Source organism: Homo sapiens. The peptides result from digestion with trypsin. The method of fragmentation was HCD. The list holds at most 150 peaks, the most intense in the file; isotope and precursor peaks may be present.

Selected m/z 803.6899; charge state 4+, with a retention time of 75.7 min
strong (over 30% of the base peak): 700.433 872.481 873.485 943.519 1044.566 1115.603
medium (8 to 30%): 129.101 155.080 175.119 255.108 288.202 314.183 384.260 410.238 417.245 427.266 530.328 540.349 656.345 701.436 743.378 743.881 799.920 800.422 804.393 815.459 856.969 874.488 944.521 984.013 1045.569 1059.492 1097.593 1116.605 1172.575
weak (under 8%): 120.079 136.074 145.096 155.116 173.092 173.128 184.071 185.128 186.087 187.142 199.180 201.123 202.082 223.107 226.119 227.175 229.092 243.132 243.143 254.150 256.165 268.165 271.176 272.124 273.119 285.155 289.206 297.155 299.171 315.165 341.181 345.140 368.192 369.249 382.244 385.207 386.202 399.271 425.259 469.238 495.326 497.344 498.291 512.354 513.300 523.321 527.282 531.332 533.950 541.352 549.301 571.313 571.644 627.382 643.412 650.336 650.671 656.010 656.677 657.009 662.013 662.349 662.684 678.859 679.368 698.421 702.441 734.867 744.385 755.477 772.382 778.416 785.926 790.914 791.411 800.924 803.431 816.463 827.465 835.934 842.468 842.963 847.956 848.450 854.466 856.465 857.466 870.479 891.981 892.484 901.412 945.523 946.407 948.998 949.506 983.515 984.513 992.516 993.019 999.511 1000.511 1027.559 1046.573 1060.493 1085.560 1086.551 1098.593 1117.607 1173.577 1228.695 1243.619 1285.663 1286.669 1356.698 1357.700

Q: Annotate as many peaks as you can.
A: y1 +R (175.119), y2 +L (288.202), y3 +E (417.245), y4 +I (530.328), y5 +L (643.412), y6 +G (700.433), y7 +D (815.459), y8 +G (872.481), y9 +A (943.519), y10 +T (1044.566), y11 +A (1115.603), y12 +L (1228.695), b2 +(carb)-KA (243.143), b3 +A (314.183), b4 +I (427.266), b5 +I (540.349), b6 +S (627.382), b7 +A (698.421), b8 +E (827.465), b10 +GD (999.511), b13 +SKA (1285.663), b14 +A (1356.698), b14(2+) (678.859), b15(2+) +E (743.378), b16(2+) +L (799.920), b17(2+) +I (856.465), b17(3+) (571.313), b18(2+) +A (891.981), b19(2+) +N (948.998), b20(2+) +S (992.516), b20(3+) (662.013), y2-NH3 (271.176), y4-NH3 (513.300), y8-H2O (854.466), y11-H2O (1097.593), y11-H2O(2+) (549.301), b2-NH3 (226.119), b3-NH3 (297.155), b4-NH3 (410.238), b5-NH3 (523.321), b15-NH3(2+) (734.867), b16-H2O(2+) (790.914), b16-NH3(2+) (791.411), b17-NH3(2+) (847.956), b20-H2O(2+) (983.515), b20-NH3(2+) (984.013), a4 (399.271), a5 (512.354), int(AT-CO) (145.096), int(AT-H2O) (155.080), int(AT) (173.092), int(IS-CO) (173.128), int(NS-H2O) (184.071), int(AI) (185.128), int(AN) (186.087), int(II-CO) (199.180), int(IS) (201.123), int(NS) (202.082), int(II) (227.175), int(EL) (243.132), int(ANS-H2O) (255.108), int(AAI) (256.165), int(AAE) (272.124), int(ANS) (273.119), int(IAN) (299.171), int(NSL) (315.165), int(SAEG) (345.140), int(AAII) (369.249), int(AAEL) (385.207), int(IANS) (386.202), y2 isotope (289.206), y4 isotope (531.332), b5 isotope (541.352), b17(3+) isotope (571.644), b20(3+) isotope (662.349), b20(3+) 2nd isotope (662.684), y6 isotope (701.436), y6 2nd isotope (702.441), b15(2+) isotope (743.881), b15(2+) 2nd isotope (744.385), b16(2+) isotope (800.422), b16(2+) 2nd isotope (800.924), y7 isotope (816.463), b17-NH3(2+) isotope (848.450), b17(2+) isotope (856.969), b17(2+) 2nd isotope (857.466), y8 isotope (873.485), y8 2nd isotope (874.488), b18(2+) isotope (892.484), y9 isotope (944.521), y9 2nd isotope (945.523), b19(2+) isotope (949.506), b20-NH3(2+) isotope (984.513), b20(2+) isotope (993.019), b10 isotope (1000.511), y10 isotope (1045.569), y10 2nd isotope (1046.573), y11-H2O isotope (1098.593), y11 isotope (1116.605), y11 2nd isotope (1117.607), b13 isotope (1286.669), b14 isotope (1357.700)

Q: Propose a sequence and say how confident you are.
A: (carb)-KAAIISAEGDSKAAELIANSLATAGDGLIELR 99%

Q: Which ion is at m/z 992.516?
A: You are looking at b20(2+) at m/z 992.516, which corresponds to the first 20 residues (KAAIISAEGDSKAAELIANS), charge 2+.

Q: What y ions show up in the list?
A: y1, y2, y3, y4, y5, y6, y7, y8, y9, y10, y11 and y12.